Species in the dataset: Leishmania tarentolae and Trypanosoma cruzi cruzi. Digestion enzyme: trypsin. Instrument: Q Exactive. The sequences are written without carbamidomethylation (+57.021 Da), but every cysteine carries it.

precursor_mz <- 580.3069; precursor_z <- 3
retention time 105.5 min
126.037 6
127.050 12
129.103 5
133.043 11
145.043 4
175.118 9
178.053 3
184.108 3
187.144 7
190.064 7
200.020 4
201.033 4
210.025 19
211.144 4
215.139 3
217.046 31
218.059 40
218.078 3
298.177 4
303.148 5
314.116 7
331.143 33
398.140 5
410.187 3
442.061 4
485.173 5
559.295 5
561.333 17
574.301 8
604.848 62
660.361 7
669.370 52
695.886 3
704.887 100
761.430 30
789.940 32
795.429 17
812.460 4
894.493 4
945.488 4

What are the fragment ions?
y1+ at 175.118; y4+ at 559.295; y9++ at 561.333; y10++ at 604.848; y11++ at 669.370; y12++ at 704.887; y13++ at 761.430; y14++ at 789.940; b2+ at 218.059; b3+ at 331.143; y6-NH3+ at 795.429; y7-NH3+ at 894.493; y11-H2O++ at 660.361; y12-H2O++ at 695.886; a1+ at 133.043; a2+ at 190.064; a3+ at 303.148; precursor-H2O+++ at 574.301; int. PL at 211.144; int. SPL at 298.177

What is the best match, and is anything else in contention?
CGLAESPLVPRPWTR
ID confidence: very strong, 99%

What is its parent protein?
Uncharacterized protein (LtaPh_3522600, A0A640KTP1, Leishmania tarentolae), residues 197 to 211 (not unique: other genes encoding it, 3).

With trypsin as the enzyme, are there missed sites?
None.

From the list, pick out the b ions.
b2 and b3.

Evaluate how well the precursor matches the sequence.
Against the calculated m/z of 580.3068, the error is +0.2 ppm.